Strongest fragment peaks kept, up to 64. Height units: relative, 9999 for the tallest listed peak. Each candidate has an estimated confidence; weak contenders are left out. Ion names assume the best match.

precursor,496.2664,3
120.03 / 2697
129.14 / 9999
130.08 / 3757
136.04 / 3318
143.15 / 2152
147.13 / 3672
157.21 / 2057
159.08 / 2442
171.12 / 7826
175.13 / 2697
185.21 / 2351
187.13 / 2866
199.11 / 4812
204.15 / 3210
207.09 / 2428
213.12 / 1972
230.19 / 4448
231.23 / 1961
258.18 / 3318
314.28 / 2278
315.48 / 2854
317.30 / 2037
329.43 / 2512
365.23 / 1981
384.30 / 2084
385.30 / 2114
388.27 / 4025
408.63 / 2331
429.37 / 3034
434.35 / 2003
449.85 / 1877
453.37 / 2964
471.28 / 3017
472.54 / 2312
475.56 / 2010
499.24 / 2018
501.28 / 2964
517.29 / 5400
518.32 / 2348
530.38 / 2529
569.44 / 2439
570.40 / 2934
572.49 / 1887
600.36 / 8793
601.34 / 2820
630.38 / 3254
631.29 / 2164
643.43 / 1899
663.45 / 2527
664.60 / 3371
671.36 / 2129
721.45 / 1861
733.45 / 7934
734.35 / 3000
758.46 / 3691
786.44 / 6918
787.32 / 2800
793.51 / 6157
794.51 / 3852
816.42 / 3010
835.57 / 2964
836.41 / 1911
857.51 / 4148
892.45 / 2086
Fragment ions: a1 or y1-H2O = 129.14, b6 = 600.36, b8 = 786.44, y5 = 517.29, b9 = 857.51, y4 = 388.27, y1 = 147.13, y6 = 630.38, y2 = 204.15, b9++ = 429.37, b5 = 471.28, y8 = 816.42, y2-NH3 = 187.13, b6 13C = 601.34, b8 13C = 787.32, y5 13C = 518.32, y8++ = 408.63, b7 = 671.36, b4 = 384.30, b3++ = 157.21, y3 = 317.30
Ranking:
- RVGASEADAIEAIGK (99%)
Precursor error: -0.9 ppm | Matched intensity: 39% | Cleavages seen: 12 of 14 | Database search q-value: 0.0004 | Protein match: Band 7 domain-containing protein (A0A913WYE1) | Protein's organism: Exaiptasia diaphana

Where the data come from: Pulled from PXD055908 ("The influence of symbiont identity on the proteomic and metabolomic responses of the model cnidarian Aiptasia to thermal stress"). Organism of origin: Exaiptasia diaphana. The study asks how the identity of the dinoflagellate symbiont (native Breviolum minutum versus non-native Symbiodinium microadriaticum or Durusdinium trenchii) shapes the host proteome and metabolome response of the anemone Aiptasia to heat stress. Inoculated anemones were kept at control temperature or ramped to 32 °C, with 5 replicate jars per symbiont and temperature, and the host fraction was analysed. Experimental condition: material: host tissue fraction (symbionts removed). The protease used was trypsin. The instrument was Orbitrap Fusion Lumos, and the fragmentation method was HCD. Expect fragment mass errors of up to 0.5 m/z.